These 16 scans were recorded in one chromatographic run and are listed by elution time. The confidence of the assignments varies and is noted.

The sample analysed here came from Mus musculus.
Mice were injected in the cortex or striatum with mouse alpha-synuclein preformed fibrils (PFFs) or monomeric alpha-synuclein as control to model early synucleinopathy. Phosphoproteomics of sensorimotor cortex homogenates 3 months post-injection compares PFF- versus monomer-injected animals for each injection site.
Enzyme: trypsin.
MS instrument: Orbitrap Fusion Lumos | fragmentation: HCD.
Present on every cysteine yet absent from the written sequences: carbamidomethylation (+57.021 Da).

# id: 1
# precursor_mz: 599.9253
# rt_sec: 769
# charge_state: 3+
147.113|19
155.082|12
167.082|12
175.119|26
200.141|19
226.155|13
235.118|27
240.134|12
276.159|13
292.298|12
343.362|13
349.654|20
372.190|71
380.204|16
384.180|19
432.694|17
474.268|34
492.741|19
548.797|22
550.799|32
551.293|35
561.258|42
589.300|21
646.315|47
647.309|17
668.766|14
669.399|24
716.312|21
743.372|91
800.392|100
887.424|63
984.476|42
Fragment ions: y1 +R 175.119, y4 +EVA 474.268, y5 +D 589.300, y6 +G 646.315, y7 +P 743.372, y7++ 372.190, y8 +G 800.392, y9 +S 887.424, y10 +P 984.476, y10++ 492.741, b2 +HP 235.118, b7-H3PO4 716.312, internal-GP 155.082
Best hit: HPS(+79.97)HSTSPSGPGDEVAR (35%); HPSHS(+79.97)TSPSGPGDEVAR (30%); HPSHSTS(+79.97)PSGPGDEVAR (25%); HPSHST(+79.97)SPSGPGDEVAR (5%)
The doubt is over which residue is modified.
Neutral mass: 1796.754 Da

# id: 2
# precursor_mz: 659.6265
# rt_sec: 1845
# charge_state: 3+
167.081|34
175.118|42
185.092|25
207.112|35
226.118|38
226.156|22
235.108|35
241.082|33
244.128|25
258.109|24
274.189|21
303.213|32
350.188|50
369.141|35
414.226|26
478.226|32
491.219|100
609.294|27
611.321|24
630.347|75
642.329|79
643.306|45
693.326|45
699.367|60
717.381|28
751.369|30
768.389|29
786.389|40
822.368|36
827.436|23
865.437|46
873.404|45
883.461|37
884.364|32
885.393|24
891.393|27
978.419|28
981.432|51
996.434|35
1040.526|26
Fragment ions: y6 630.347, y8 +SS(+79.97) 884.364, y9 +P 981.432, y9++ 491.219, b2 +KD 244.128, b4 +SF 478.226, b6 +SQ 693.326, b7 +E 822.368, b9 +SS 996.434, y7-H3PO4 699.367, y7-H3PO4++ 350.188, y8-H3PO4 786.389, y9-H3PO4 883.461, b2-H2O 226.118, b8-H2O 891.393, b9-H2O 978.419, internal-SP-H2O 167.081, internal-SP 185.092, internal-SF-CO 207.112, internal-SF 235.108, internal-QE 258.109
Best hit: KDSFSQESSPSS(+79.97)PSDLAK (80%); KDSFSQESSPS(+79.97)SPSDLAK (5%)
The doubt is over which residue is modified.
Neutral mass: 1975.858 Da

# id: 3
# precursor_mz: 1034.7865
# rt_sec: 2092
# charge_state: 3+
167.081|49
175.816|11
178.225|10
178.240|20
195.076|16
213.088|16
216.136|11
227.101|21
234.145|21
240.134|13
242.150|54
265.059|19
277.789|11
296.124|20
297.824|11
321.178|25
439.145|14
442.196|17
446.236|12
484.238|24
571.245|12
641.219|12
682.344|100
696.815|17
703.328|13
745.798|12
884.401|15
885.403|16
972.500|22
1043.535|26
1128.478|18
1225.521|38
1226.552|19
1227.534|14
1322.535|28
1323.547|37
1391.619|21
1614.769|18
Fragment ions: y2 +SK 234.145, y3 +S 321.178, y4 +Y 484.238, y6 +PT 682.344, y8 +SD 884.401, y10 +ED 1128.478, y11 +P 1225.521, b2 +IQ 242.150, b9 972.500, b10 +A 1043.535, y2-H2O 216.136, internal-PD 213.088, internal-EP 227.101, internal-AAP 240.134, internal-PS(+79.97) 265.059, internal-PDTGA 442.196, y8 isotope 885.403
Best hit: IQVSSEKEAAPDTGAEPS(+79.97)PEDSDPTYSSK (85%)
Mods: phosphorylation on S18
Chemical formula: C126H197N32O57P
Neutral mass: 3101.338 Da

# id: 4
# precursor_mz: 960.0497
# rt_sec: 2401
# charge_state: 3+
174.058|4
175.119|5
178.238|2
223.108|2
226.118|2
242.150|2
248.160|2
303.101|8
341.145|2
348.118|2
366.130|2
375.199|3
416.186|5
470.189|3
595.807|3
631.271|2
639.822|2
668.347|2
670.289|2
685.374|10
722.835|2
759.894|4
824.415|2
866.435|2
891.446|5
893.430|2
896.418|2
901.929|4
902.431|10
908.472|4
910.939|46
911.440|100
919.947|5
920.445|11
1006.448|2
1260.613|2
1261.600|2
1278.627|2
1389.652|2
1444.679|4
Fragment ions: y2 +TK 248.160, y12 1444.679, y12++ 722.835, b3 +YSD 366.130, y7-NH3 824.415, y17-NH3++ 1006.448, b3-H2O 348.118, a2 223.108
Best hit: YSDTTDS(+79.97)DPENEPFDEDQHSQITK (30%); YSDTT(+79.97)DSDPENEPFDEDQHSQITK (15%); YSDT(+79.97)TDSDPENEPFDEDQHSQITK (10%)
The doubt is over which residue is modified.
Neutral mass: 2877.127 Da

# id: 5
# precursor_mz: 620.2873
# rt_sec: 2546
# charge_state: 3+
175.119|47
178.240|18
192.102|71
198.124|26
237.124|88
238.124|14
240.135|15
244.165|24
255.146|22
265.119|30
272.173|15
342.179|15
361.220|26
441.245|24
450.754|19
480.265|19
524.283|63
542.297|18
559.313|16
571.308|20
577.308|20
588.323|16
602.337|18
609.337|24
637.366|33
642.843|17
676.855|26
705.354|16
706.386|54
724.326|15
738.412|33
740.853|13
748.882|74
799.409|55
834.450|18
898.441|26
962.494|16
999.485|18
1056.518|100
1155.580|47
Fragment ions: y1 +R 175.119, y3 +SV 361.220, y4 +Y 524.283, y5 +L 637.366, y6 +T 738.412, y7 +C 898.441, y8 +T 999.485, y9 +G 1056.518, y10 +V 1155.580, b2 +YT 265.119, y12-H3PO4++ 676.855, y14-H3PO4++ 748.882, y15-H3PO4++ 799.409, b7-H3PO4 705.354, a2 237.124
Best hit: YTSGS(+79.97)KVGTCTLYSVR (70%); YTS(+79.97)GSKVGTCTLYSVR (30%)
The doubt is over which residue is modified.
Neutral mass: 1857.840 Da

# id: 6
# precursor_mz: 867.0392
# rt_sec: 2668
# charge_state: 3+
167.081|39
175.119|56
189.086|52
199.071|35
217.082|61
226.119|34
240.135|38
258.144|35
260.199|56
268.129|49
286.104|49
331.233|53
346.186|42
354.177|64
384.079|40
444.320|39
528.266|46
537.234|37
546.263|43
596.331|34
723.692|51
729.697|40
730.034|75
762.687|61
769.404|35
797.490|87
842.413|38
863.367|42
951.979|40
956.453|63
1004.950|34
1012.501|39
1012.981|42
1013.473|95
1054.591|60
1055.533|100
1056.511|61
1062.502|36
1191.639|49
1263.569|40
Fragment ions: y2 +IK 260.199, y3 +A 331.233, y4 +I 444.320, y7 +PQQ 797.490, y9 +EQ 1054.591, y10 +H 1191.639, y10++ 596.331, b2 +SE 217.082, b3 +S(+79.97) 384.079, b2-H2O 199.071, b3-H3PO4 286.104, a2 189.086, internal-QPQ 354.177
Best hit: SES(+79.97)PTADS(+79.97)DASSLHEQPQQIAIK (30%); SES(+79.97)PTADSDAS(+79.97)SLHEQPQQIAIK (20%); SES(+79.97)PTADSDASS(+79.97)LHEQPQQIAIK (10%); SES(+79.97)PT(+79.97)ADSDASSLHEQPQQIAIK (10%)
The doubt is over which residue is modified.
Neutral mass: 2598.096 Da

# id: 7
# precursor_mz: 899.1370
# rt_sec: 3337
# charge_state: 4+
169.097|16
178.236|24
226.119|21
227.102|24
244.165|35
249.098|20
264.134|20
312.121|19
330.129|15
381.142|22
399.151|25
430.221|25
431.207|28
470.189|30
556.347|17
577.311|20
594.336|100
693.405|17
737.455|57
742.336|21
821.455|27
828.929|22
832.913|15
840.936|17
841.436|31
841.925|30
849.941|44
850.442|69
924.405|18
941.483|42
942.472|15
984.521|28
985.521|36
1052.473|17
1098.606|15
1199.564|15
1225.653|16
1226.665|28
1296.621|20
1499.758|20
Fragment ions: y2 +PK 244.165, y7 737.455, y17++ 841.436, b3 +AEE 330.129, y17-NH3++ 832.913, b3-H2O 312.121
Best hit: AEEAAS(+79.97)ASADGDPSGEEEEPEVTSSDTGAPVSPLPK (25%); AEEAASAS(+79.97)ADGDPSGEEEEPEVTSSDTGAPVSPLPK (20%); AEEAASASADGDPS(+79.97)GEEEEPEVTSSDTGAPVSPLPK (10%)
The doubt is over which residue is modified.
Neutral mass: 3592.519 Da

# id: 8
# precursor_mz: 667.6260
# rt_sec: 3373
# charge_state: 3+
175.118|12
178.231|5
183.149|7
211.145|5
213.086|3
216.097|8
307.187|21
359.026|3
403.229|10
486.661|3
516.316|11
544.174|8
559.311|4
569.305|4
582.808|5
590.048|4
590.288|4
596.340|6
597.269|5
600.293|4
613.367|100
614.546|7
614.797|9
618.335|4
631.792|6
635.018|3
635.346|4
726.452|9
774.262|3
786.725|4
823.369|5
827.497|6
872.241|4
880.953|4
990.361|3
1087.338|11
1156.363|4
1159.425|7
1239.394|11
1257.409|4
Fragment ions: y1 +R 175.118, y3 +ID 403.229, y4 +L 516.316, y5 +P 613.367, y5++ 307.187, y6 +L 726.452, y7 +T 827.497, b2 +SQ 216.097, b8++ 486.661, b9 +D 1087.338, b9++ 544.174, y5-NH3 596.340, b10-H2O 1156.363, b11-H2O 1257.409, internal-LP-CO 183.149, internal-LP 211.145
Best hit: SQSSHSY(+79.97)DDSTLPLIDR (55%); SQSSHS(+79.97)YDDSTLPLIDR (15%); SQS(+79.97)SHSYDDSTLPLIDR (15%); SQSS(+79.97)HSYDDSTLPLIDR (10%)
The doubt is over which residue is modified.
Neutral mass: 1999.856 Da

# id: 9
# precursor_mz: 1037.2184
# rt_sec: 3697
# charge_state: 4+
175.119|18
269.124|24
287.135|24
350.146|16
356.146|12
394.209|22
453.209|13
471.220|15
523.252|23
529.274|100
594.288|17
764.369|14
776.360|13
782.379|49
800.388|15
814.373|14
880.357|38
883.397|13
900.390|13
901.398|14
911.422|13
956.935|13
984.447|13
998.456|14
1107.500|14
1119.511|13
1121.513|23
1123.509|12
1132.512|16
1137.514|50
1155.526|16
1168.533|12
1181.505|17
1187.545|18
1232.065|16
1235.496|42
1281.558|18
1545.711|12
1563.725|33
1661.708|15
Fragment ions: y1 +R 175.119, y4 +PQE 529.274, y7 +PSS(+79.97) 880.357, y10 +PEE 1235.496, y14 1661.708, y20++ 1181.505, b3 +ASQ 287.135, b5 +PS 471.220, y7-H3PO4 782.379, y8-H3PO4 911.422, y14-H3PO4 1563.725, y17-H3PO4++ 956.935, y20-H3PO4++ 1132.512, y22-H3PO4++ 1232.065, b3-H2O 269.124, b5-H2O 453.209, internal-PDH 350.146, internal-PEE 356.146, internal-PPAQ 394.209, internal-PPAQE 523.252, internal-PPAQEA 594.288
Best hit: ASQPSPPAQEAGYSTLAQSYTPDHPSELPEEPSS(+79.97)PQER (70%); ASQPSPPAQEAGYSTLAQSYTPDHPSELPEEPS(+79.97)SPQER (20%)
The doubt is over which residue is modified.
Neutral mass: 4144.844 Da

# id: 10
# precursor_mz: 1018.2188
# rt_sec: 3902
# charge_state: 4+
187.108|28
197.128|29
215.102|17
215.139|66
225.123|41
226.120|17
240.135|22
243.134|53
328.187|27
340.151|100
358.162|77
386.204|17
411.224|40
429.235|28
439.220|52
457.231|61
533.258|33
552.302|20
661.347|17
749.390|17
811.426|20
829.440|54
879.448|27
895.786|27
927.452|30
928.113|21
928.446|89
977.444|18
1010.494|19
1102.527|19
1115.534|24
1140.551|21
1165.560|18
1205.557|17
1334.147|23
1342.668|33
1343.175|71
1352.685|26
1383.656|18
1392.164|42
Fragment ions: y4 533.258, y5 +K 661.347, y7 +PA 829.440, b2 +EI 243.134, b3 +D 358.162, b4 +V 457.231, y3-H2O 386.204, y7-H2O 811.426, y17-H3PO4++ 928.446, b2-H2O 225.123, b3-H2O 340.151, b4-H2O 439.220, b5-H2O 552.302, a2 215.139, a4 429.235, internal-DV-CO 187.108, internal-DV 215.102, internal-PQ 226.120, internal-APA 240.135, internal-IDV 328.187
Best hit: EIDVLEFGESAPAASKENSAAPS(+79.97)PGRPQSAS(+79.97)PAKEEQK (45%); EIDVLEFGESAPAASKENSAAPSPGRPQS(+79.97)AS(+79.97)PAKEEQK (10%); EIDVLEFGESAPAASKENSAAPS(+79.97)PGRPQS(+79.97)ASPAKEEQK (5%)
The doubt is over which residue is modified.
Neutral mass: 4068.846 Da

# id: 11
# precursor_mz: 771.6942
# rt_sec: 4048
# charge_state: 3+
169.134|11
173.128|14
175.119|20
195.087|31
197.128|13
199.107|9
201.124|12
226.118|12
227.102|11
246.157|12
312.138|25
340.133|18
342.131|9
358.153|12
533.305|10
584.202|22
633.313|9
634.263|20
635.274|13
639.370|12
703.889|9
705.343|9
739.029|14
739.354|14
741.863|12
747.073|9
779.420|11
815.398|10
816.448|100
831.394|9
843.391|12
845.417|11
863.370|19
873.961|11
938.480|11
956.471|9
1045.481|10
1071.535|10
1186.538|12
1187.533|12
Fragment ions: y1 +R 175.119, y2 +A 246.157, y11++ 639.370, y12++ +E 703.889, y14++ +PQ 816.448, y15++ +D 873.961, y16++ +E 938.480, b3-H3PO4 340.133, b5-H3PO4 584.202, prec-H3PO4+++ 739.029, internal-PED 342.131
Best hit: (+42.01)-MS(+79.97)PEDPQETQPLLRPPEAR (90%)
Mods: acetylation on the N-terminus and phosphorylation on S2
Chemical formula: C95H154N27O36PS
Neutral mass: 2312.061 Da

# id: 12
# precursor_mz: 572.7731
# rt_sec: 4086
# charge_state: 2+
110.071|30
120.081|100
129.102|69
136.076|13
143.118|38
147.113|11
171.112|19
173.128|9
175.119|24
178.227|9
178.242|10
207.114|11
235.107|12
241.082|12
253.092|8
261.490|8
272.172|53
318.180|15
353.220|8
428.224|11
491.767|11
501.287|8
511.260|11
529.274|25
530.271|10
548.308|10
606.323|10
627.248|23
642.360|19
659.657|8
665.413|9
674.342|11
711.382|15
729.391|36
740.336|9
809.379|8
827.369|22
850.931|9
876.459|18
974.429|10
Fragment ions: y1 +R 175.119, y2 +P 272.172, y5 +TSS(+79.97) 627.248, y6 +L 740.336, y7 +S 827.369, y8 +F 974.429, b2 +GL 171.112, b3 +F 318.180, y4-H3PO4 428.224, y5-H3PO4 529.274, y6-H3PO4 642.360, y7-H3PO4 729.391, y8-H3PO4 876.459, a2 143.118, internal-FS-CO 207.114, internal-FS 235.107, F immonium 120.081
Best hit: GLFSLTSS(+79.97)PR (90%); GLFSLTS(+79.97)SPR (10%)
The doubt is over which residue is modified.
Mods: phosphorylation on S8
Chemical formula: C47H78N13O18P
Neutral mass: 1143.532 Da

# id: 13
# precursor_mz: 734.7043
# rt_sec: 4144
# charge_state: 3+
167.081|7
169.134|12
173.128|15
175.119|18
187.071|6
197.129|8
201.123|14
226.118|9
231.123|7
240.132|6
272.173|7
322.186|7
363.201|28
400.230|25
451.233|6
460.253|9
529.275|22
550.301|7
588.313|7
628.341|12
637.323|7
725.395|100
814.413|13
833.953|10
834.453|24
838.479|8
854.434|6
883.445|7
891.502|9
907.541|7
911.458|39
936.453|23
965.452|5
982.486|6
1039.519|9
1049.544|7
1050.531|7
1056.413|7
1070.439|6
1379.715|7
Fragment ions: y1 +R 175.119, y2 +P 272.173, y4 +GA 400.230, y5 +E 529.275, y6 +V 628.341, y7 +P 725.395, y7++ 363.201, y8 +E 854.434, y9 +G 911.458, y10 +A 982.486, y11 +G 1039.519, b2 +SL 201.123, b8 936.453, b9 +L 1049.544, b8-H3PO4 838.479, b12-H2O++ 637.323, b14-H3PO4 1379.715, a2 173.128, internal-PV-CO 169.134, internal-GE 187.071, internal-PV 197.129, internal-GAP 226.118
Best hit: SLLGRS(+79.97)LELNGAGEPVEGAPR (95%)
Mods: phosphorylation on S6
Chemical formula: C90H153N28O34P
Neutral mass: 2201.091 Da

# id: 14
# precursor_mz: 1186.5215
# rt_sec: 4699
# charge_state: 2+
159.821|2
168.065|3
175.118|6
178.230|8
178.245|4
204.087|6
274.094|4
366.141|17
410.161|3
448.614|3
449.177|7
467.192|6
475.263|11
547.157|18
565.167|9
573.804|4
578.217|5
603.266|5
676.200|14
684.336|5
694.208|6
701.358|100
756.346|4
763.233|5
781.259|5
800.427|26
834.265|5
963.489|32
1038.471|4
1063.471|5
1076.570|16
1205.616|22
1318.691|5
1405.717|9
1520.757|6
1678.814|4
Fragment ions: y1 +R 175.118, y4 +AQT 475.263, y6 +PE 701.358, y7 +V 800.427, y8 +Y 963.489, y9 +I 1076.570, y10 +E 1205.616, y11 +I 1318.691, y12 +S 1405.717, y13 +D 1520.757, y15 +SA 1678.814, b5 565.167, b6 +E 694.208, y6-NH3 684.336, b4-H3PO4 366.141, b5-H3PO4 467.192, b5-H2O 547.157, b6-H2O 676.200, b7-H2O 763.233, b8-H2O 834.265
Best hit: (-17.03)-QNS(+79.97)ATESADSIEIYVPEAQTR (95%)
Mods: cyclisation to pyroglutamate on the N-terminus and phosphorylation on S3
Chemical formula: C96H151N26O42P
Neutral mass: 2371.028 Da

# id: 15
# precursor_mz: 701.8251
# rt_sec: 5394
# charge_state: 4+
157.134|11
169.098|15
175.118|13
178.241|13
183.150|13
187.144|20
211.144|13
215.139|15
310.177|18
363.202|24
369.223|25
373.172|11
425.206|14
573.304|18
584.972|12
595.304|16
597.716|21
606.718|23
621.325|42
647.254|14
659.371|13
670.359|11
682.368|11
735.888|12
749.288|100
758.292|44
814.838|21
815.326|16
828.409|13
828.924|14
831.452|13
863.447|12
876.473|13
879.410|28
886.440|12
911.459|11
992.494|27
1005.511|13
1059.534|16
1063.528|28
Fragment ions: y2 +YK 310.177, y3 +D 425.206, y5 +PV 621.325, y7 +EE 879.410, y8 +L 992.494, y9 +A 1063.528, b13++ 758.292, b14++ +L 814.838, b10-H2O++ 606.718, b13-H2O++ 749.288, internal-SVAD 373.172
Best hit: EHS(+79.97)NEHVTESVADLLALEEPVDYK (50%); EHSNEHVTES(+79.97)VADLLALEEPVDYK (25%); EHSNEHVT(+79.97)ESVADLLALEEPVDYK (15%)
The doubt is over which residue is modified.
Neutral mass: 2803.271 Da

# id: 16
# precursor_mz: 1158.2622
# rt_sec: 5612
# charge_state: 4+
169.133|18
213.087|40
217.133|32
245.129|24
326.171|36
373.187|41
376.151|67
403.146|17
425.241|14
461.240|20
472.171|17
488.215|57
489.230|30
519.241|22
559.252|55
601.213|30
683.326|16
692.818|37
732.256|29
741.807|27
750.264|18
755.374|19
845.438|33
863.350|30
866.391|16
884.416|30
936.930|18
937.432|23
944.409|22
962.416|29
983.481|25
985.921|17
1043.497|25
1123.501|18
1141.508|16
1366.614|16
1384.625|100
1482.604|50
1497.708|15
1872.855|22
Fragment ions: y4 519.241, y7 +PTK 845.438, y12 1482.604, y12++ 741.807, y16++ 985.921, b7 750.264, b8 +L 863.350, b9 +V 962.416, y9-H3PO4 1043.497, y12-H3PO4 1384.625, y12-H3PO4++ 692.818, y13-H3PO4 1497.708, y16-H3PO4 1872.855, y16-H3PO4++ 936.930, b5-H2O 472.171, b6-H2O 601.213, b7-H2O 732.256, b9-H2O 944.409, internal-PD 213.087, internal-PF-CO 217.133, internal-PF 245.129, internal-PVE 326.171, internal-PFQ 373.187, internal-PDY 376.151, internal-ESGE 403.146, internal-PVEV 425.241, internal-PFQD 488.215, internal-PFQDA 559.252, internal-PVEVEE 683.326, y16-H3PO4++ isotope 937.432
Best hit: SESGEEMLVPFQDAPVEVEENTELPDYLPEDES(+79.97)PTKEQDK (60%)
Neutral mass: 4629.020 Da